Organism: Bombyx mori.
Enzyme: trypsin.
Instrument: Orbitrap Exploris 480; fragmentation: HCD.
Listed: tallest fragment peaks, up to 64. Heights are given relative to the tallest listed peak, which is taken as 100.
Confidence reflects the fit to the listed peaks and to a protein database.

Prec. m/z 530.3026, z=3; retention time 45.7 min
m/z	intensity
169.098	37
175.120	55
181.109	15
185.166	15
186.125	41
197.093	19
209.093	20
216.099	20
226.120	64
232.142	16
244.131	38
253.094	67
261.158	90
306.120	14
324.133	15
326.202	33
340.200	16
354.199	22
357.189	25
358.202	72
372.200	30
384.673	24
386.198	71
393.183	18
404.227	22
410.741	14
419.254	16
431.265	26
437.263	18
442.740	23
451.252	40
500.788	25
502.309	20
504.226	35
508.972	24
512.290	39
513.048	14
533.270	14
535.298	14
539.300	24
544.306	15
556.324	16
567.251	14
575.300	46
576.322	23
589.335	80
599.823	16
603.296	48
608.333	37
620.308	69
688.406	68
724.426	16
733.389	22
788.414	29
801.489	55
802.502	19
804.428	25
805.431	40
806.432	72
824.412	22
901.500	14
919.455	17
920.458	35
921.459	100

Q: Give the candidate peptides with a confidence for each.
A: RAEM(ox)VK(cam)LVSAGINK
Reliability: fairly high
Not ruled out: nothing close

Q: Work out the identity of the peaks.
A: 261.158 y2, 431.265 y4, 589.335 y6, 688.406 y7, 801.489 y8, 357.189 b3, 504.226 b4, 603.296 b5, 788.414 b6, 901.500 b7, 451.252 b7++, 500.788 b8++, 544.306 b9++, 608.333 b11++, 244.131 y2-NH3, 539.300 b5-CH4SO, 386.198 b6-NH3++, 442.740 b7-NH3++, 535.298 b9-H2O++, 599.823 b11-NH3++, 575.300 a5, 508.972 precursor-CH4SO+++, 216.099 SAG internal

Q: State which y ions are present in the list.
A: y2, y4, y6, y7 and y8.

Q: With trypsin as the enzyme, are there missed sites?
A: 1: after R1.

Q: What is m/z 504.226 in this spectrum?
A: The peak at m/z 504.226 belongs to b4, i.e. the first 4 residues (RAEM), charge 1+.